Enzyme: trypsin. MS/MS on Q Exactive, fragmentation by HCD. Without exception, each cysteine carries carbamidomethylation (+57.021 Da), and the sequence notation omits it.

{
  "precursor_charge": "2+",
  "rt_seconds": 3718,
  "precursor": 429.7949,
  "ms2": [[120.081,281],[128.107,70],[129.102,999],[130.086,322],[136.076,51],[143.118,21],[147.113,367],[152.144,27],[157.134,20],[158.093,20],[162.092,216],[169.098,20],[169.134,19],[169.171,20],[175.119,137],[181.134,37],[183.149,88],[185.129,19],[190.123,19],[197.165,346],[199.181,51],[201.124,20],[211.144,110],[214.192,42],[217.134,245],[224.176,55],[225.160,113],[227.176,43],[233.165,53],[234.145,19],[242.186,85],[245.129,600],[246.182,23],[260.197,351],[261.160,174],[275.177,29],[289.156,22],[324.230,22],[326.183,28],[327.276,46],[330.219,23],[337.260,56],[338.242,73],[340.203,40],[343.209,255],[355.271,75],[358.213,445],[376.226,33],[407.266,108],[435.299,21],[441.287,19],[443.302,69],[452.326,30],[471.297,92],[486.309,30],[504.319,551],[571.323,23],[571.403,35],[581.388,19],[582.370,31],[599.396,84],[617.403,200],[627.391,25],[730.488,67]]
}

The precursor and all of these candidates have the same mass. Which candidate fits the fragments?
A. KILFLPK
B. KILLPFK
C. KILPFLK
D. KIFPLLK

Result: C, KILPFLK. Counting the matched b and y ions gives 6 for A, 6 for B, 10 for C and 7 for D.

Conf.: secure, 99%
Annotation:
- 129.102: y(1)-H2O
- 504.319: y(4)
- 358.213: internal-LPF
- 147.113: y(1)
- 260.197: y(2)
- 130.086: y(1)-NH3
- 120.081: imm F
- 617.403: y(5)
- 225.160: b(2)-NH3
- 407.266: y(3)
- 471.297: internal-ILPF
- 242.186: b(2)
- 599.396: b(5)
- 355.271: b(3)
- 338.242: b(3)-NH3
- 730.488: y(6)
- 337.260: b(3)-H2O
- 224.176: b(2)-H2O
- 327.276: a(3)
- 214.192: a(2)
- 582.370: b(5)-NH3
- 452.326: b(4)
- 486.309: y(4)-H2O
- 324.230: internal-ILP
- 435.299: b(4)-NH3